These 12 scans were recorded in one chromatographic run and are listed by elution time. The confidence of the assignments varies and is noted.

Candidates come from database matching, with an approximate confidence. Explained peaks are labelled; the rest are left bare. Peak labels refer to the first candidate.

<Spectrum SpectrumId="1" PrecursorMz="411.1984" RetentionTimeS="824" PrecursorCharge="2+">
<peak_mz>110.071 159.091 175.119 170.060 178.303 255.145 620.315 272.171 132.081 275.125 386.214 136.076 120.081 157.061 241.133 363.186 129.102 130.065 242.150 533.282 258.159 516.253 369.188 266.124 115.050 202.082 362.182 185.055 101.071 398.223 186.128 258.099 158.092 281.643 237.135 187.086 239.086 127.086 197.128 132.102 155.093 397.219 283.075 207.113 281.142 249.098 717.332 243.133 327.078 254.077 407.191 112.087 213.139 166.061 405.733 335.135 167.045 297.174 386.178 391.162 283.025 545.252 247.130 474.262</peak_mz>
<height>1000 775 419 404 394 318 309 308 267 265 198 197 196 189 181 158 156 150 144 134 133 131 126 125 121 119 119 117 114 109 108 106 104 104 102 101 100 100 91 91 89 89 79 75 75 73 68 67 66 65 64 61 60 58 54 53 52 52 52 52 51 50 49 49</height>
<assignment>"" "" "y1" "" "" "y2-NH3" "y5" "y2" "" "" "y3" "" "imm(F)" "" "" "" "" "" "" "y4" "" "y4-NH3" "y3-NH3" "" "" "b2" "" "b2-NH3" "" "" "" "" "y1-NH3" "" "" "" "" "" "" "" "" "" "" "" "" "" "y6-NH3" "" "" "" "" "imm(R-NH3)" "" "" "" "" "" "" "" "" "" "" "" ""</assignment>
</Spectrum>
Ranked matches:
  SNSFNPR	99%
Calculated monoisotopic mass: 820.3828 Da

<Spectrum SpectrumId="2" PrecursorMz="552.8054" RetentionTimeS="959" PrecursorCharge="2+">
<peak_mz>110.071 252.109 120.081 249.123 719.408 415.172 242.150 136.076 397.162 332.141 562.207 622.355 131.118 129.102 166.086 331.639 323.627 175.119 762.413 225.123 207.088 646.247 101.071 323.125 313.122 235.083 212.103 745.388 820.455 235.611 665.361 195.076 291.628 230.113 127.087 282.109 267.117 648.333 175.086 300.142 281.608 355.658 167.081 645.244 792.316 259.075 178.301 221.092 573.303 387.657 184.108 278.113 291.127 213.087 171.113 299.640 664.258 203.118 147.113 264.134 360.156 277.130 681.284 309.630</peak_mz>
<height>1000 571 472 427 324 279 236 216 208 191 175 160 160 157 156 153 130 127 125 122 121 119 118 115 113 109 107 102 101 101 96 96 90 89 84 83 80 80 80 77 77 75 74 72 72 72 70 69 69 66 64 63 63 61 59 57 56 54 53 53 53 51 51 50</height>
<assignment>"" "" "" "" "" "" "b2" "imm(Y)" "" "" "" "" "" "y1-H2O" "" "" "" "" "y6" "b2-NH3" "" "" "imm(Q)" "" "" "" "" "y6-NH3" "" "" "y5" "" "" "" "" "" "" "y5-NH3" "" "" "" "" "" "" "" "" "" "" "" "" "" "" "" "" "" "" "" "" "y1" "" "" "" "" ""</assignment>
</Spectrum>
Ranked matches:
  LQTPPSYK[Carbamyl]K	40%

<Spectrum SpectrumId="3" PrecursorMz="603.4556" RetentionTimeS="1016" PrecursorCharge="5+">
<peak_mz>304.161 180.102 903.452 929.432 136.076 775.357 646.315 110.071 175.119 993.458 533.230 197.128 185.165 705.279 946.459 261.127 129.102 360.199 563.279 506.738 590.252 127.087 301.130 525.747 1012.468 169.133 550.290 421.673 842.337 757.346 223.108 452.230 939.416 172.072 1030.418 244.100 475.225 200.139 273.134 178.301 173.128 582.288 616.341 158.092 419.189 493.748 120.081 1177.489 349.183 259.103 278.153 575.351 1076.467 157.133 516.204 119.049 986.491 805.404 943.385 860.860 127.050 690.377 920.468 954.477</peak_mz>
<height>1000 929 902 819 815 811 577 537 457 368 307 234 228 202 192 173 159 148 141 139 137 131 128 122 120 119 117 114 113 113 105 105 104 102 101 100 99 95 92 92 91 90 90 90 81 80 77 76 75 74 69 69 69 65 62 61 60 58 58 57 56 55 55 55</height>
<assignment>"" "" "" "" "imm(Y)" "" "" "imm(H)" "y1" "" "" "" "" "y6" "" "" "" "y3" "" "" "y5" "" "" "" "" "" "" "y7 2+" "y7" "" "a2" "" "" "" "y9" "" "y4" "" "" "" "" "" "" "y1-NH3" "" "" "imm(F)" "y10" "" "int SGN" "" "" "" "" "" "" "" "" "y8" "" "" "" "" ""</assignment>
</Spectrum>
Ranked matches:
  YSGNAGNSLEYHHYNQFSTHDDDNAR picked at isotope +1	75%
  YSGNAGNSLEYHHYN[Deamidated]QFSTHDDDNAR	5%

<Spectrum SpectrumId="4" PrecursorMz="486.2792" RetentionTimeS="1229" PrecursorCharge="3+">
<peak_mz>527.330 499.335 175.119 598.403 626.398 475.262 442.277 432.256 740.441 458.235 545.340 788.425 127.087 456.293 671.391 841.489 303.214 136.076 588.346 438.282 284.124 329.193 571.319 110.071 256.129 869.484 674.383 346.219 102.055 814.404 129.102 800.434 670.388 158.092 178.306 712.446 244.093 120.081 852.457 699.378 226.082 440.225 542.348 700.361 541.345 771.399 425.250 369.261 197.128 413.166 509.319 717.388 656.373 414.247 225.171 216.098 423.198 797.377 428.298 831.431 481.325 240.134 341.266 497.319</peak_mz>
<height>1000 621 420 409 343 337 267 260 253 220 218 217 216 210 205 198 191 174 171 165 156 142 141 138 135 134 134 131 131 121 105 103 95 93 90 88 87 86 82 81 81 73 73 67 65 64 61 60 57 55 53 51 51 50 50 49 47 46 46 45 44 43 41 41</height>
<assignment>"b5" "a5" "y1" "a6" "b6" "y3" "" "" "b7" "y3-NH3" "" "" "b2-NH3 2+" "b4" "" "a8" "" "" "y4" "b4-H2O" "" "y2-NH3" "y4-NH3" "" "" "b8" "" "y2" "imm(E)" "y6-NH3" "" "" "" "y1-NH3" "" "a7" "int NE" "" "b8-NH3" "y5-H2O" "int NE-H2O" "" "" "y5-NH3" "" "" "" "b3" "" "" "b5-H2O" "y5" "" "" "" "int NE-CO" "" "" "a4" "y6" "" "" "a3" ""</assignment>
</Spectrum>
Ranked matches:
  RLVSAVNEIEK[Carbamyl]R	90%
Calculated monoisotopic mass: 1455.8158 Da

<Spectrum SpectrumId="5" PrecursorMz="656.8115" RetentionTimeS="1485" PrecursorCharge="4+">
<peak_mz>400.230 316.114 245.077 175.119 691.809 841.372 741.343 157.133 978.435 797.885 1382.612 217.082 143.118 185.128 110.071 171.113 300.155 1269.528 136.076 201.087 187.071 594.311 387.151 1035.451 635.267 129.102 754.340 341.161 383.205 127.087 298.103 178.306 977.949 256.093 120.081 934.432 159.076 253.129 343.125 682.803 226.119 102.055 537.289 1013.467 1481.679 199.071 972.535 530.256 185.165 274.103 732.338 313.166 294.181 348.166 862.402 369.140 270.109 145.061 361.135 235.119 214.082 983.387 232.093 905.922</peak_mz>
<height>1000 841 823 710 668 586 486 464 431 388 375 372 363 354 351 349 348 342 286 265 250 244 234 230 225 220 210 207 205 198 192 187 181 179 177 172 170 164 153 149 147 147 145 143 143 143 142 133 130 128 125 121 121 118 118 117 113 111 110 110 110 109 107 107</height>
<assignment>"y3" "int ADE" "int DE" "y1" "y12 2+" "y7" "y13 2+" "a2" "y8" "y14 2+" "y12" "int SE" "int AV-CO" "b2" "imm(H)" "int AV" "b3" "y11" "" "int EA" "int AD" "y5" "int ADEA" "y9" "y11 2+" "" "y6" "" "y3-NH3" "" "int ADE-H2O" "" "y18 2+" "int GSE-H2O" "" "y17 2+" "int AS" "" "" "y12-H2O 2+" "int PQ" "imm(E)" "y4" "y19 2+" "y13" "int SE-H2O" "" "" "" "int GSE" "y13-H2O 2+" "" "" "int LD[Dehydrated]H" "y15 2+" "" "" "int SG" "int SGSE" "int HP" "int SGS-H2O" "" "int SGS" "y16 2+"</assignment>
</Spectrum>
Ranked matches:
  LADEAVASGSELVLD[Dehydrated]HGHSC[Carbamidomethyl]GHPQR	85%
Calculated monoisotopic mass: 2623.2197 Da

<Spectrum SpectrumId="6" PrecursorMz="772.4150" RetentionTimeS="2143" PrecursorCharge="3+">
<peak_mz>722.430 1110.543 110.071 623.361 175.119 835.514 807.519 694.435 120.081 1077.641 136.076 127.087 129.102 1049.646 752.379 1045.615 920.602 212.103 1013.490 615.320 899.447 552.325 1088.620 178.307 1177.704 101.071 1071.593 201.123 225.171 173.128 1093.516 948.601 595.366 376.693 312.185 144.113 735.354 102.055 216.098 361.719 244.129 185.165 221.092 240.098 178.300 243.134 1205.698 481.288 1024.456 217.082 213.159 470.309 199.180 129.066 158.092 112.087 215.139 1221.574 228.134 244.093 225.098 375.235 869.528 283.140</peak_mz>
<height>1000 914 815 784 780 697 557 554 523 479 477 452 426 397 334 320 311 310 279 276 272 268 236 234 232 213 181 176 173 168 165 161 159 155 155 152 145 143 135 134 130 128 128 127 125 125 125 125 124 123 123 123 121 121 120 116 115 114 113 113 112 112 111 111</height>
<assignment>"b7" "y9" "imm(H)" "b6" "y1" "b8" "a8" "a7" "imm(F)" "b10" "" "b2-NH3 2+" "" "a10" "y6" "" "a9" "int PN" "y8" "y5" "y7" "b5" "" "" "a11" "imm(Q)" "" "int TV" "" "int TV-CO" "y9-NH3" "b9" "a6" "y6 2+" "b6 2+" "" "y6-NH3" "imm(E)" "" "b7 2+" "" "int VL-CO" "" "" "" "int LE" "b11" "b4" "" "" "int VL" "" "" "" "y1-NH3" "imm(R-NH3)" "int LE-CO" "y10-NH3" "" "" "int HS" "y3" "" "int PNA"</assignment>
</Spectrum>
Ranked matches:
  RIPNAAVLLEQPNFHSH[Oxidation]TVR	70%

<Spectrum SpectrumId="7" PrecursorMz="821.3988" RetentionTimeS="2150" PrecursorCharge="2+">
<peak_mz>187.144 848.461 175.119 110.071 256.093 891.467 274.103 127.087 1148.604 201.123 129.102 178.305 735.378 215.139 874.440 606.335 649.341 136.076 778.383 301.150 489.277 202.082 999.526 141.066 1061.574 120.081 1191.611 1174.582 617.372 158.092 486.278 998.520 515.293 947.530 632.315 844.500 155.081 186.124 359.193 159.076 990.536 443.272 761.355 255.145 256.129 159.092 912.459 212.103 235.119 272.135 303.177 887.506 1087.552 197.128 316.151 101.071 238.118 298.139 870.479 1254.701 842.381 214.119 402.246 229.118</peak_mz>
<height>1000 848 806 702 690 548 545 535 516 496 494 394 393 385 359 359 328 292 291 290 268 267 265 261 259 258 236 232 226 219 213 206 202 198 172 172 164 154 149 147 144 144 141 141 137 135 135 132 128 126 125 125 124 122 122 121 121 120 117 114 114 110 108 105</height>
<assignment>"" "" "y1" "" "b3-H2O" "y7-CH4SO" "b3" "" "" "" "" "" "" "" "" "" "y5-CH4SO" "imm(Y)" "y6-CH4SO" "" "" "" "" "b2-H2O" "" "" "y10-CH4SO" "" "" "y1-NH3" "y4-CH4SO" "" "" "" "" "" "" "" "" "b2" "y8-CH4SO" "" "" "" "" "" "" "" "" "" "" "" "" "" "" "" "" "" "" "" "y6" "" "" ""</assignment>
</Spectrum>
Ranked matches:
  ASDISNVIEYGK[Carbamyl]M[Oxidation]R	35%

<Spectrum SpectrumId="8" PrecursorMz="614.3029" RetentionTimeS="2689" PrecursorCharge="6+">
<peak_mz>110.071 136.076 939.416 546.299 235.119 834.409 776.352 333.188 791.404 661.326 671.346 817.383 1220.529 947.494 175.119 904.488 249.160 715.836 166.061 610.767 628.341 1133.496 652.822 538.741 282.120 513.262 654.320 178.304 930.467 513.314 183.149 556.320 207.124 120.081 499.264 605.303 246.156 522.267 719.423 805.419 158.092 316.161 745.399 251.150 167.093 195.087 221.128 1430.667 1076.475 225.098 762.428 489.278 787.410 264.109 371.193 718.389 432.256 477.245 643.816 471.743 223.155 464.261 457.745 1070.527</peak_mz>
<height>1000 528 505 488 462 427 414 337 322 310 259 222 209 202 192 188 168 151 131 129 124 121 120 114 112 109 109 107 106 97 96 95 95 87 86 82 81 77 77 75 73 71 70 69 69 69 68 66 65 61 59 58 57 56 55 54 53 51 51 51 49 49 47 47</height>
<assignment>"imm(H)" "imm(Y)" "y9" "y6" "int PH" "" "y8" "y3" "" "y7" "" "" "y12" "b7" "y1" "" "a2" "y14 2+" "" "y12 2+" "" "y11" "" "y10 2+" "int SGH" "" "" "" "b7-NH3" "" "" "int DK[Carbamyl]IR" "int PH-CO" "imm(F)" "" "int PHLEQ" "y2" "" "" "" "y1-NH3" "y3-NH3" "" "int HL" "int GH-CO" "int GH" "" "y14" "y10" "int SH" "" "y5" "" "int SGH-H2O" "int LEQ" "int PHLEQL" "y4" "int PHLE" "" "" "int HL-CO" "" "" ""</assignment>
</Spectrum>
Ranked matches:
  IYDK[Carbamyl]IRDPHLEQLSHTFNPLSGHYDDGGVSAR	20%
  [Carbamyl]-IYDKIRDPHLEQLSHTFNPLSGHYDDGGVSAR	15%

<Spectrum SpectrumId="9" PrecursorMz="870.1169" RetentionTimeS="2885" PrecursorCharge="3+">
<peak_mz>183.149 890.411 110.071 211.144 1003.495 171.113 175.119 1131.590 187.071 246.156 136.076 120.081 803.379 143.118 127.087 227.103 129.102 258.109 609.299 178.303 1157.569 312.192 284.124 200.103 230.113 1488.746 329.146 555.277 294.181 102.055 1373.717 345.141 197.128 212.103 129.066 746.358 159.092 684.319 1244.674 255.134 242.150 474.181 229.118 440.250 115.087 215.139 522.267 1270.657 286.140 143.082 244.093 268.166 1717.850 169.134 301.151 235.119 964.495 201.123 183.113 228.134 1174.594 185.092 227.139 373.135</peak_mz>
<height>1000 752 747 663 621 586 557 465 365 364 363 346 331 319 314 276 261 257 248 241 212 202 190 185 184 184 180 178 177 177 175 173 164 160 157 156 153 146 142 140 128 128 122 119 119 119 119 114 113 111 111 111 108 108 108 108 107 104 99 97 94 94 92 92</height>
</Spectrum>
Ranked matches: no confident match

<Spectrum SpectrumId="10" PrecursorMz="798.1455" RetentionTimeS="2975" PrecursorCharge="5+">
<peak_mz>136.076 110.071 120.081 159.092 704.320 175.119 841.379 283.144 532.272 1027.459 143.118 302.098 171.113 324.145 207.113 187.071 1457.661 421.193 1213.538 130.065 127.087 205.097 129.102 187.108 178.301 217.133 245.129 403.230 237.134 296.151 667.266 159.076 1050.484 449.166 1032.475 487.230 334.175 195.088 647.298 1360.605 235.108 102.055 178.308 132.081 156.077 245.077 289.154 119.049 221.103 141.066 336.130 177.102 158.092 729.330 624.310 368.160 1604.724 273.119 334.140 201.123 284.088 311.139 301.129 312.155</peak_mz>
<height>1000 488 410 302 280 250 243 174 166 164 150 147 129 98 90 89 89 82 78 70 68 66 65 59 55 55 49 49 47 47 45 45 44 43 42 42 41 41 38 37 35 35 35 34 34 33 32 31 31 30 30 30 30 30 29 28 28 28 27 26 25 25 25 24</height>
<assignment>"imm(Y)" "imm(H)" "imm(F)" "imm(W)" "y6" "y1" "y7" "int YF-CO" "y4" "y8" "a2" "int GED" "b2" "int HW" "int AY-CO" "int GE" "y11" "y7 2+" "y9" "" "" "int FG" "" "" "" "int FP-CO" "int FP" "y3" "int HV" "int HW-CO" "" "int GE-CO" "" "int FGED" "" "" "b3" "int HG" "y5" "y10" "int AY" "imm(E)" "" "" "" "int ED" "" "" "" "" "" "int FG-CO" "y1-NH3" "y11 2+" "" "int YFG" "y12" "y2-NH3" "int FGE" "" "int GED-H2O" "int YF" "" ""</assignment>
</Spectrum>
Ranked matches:
  VAYFGEDIGM[Oxidation]N[Deamidated]SHHVHWHMDFPFWWHGDEIDR picked at isotope +2	70%
  VAYFGEDIGMNSHHVHWHM[Oxidation]DFPFWWHGDEIDR picked at isotope +3	10%
  VAYFGEDIGM[Oxidation]NSHHVHWHMDFPFWWHGDEIDR picked at isotope +3	5%

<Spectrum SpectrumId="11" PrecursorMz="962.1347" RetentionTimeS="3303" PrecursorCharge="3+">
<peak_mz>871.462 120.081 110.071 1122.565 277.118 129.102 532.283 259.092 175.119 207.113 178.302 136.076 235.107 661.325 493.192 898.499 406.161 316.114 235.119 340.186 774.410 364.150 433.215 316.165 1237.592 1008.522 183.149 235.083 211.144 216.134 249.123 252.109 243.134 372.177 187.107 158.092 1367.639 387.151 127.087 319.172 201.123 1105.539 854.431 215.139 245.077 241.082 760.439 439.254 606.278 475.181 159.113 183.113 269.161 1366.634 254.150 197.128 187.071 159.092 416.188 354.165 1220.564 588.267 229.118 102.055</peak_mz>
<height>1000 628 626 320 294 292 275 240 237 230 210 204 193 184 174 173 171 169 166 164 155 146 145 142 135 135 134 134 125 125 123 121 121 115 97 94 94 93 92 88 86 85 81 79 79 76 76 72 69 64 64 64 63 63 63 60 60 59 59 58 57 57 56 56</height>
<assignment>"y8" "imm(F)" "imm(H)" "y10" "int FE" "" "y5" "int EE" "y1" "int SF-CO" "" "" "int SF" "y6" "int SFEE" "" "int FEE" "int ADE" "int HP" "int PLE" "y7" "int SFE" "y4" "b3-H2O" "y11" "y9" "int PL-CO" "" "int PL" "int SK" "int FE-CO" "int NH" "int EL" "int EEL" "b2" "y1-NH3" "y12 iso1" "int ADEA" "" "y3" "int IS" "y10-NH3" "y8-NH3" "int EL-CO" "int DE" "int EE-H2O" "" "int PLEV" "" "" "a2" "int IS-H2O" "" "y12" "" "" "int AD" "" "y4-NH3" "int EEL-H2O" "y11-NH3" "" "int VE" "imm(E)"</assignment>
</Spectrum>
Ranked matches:
  VSFEELISKADEAVEN[Deamidated]NHPLEVNSGR	85%
Calculated monoisotopic mass: 2883.3886 Da

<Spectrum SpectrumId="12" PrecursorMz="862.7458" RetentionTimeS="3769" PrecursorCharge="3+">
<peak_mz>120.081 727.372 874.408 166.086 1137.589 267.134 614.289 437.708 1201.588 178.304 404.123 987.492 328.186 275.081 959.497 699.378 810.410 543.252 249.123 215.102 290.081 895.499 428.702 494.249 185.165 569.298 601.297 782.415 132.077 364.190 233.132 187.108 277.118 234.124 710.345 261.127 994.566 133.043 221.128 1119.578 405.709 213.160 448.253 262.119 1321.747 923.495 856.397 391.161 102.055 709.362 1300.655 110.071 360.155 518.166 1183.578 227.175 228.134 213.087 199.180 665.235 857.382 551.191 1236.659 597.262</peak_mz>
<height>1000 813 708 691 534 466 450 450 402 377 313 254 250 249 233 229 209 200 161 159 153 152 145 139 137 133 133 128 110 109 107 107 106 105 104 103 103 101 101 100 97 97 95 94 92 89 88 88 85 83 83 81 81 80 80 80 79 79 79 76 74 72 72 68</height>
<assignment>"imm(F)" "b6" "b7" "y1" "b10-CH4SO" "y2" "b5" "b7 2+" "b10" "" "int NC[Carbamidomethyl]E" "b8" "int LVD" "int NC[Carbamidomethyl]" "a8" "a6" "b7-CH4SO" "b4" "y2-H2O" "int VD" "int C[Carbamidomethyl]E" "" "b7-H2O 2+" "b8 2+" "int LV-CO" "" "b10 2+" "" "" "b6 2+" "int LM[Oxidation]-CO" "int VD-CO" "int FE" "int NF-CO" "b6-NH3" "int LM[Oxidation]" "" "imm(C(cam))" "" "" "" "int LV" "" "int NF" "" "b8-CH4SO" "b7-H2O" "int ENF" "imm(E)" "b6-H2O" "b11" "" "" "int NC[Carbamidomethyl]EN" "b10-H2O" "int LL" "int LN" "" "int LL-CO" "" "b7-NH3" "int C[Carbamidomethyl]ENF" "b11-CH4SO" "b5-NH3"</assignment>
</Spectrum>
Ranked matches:
  QREEALM[Oxidation]LVDVLLNC[Carbamidomethyl]ENFETF	90%
Calculated monoisotopic mass: 2585.2142 Da

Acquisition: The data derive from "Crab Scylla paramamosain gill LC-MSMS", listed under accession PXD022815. Sample from Scylla paramamosain. Protease: trypsin. Fragmentation: HCD; instrument: Orbitrap Fusion Lumos.